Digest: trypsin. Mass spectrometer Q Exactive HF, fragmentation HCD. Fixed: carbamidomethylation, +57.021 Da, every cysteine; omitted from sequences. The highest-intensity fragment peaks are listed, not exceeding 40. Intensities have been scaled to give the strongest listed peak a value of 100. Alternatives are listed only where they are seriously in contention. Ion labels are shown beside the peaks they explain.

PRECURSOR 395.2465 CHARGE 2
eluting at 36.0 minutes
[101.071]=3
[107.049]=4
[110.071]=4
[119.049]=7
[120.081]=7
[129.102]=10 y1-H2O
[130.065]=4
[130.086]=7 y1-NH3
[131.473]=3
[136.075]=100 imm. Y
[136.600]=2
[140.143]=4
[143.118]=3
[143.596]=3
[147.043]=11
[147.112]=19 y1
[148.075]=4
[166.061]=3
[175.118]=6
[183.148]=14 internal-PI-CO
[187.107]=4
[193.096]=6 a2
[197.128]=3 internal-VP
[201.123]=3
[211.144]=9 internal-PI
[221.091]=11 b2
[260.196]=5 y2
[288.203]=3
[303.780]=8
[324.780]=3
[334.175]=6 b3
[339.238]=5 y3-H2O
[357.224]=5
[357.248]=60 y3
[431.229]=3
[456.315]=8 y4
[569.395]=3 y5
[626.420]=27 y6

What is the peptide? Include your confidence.
YGLVPIK
Posterior probability: 99%
Not ruled out: none close

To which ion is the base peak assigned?
The peak at m/z 136.075 belongs to imm. Y, i.e. the immonium ion of tyrosine.